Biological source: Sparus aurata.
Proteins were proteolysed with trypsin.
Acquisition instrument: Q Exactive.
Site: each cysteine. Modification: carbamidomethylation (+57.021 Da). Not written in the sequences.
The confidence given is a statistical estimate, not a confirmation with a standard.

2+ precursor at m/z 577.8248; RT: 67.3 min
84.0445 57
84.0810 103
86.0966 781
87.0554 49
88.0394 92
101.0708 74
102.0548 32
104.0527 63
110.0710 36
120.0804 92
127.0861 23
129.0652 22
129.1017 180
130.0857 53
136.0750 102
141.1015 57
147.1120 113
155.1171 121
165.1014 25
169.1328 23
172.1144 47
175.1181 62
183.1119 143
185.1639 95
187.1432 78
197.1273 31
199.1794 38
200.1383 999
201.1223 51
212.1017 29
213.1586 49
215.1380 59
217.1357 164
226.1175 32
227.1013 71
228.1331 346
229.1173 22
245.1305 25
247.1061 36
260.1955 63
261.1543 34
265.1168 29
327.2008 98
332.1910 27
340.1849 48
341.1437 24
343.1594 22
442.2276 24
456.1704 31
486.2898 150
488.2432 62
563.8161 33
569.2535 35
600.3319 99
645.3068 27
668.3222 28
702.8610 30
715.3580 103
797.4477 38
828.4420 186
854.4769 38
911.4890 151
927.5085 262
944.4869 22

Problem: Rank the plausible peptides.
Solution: NIVLDNPEIK (0.99)

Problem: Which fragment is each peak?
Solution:
mz,ion
84.0445,Imm-E-H2O
84.0810,Imm-K-NH3
86.0966,Imm-L/I
87.0554,a1
88.0394,Imm-D
102.0548,Imm-E
129.1017,y1-H2O
130.0857,y1-NH3
147.1120,y1
185.1639,int. IV-CO
200.1383,a2
201.1223,int. LD-CO
212.1017,int. NP
213.1586,int. IV
227.1013,int. PE
228.1331,b2
229.1173,int. LD
260.1955,y2
327.2008,b3
340.1849,int. PEI
341.1437,int. NPE
343.1594,int. LDN
442.2276,int. VLDN
456.1704,int. DNPE
486.2898,y4
600.3319,y5
715.3580,y6
828.4420,y7
927.5085,y8

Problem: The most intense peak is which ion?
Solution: m/z 200.1383 is due to a2, that is, the first 2 residues (NI), charge 1+, minus CO.

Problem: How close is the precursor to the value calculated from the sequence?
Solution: Compared with the calculated m/z (577.8244), the error amounts to +0.7 ppm.

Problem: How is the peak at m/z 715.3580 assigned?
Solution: mz=715.3580; ion=y6; description=the last 6 residues (DNPEIK), charge 1+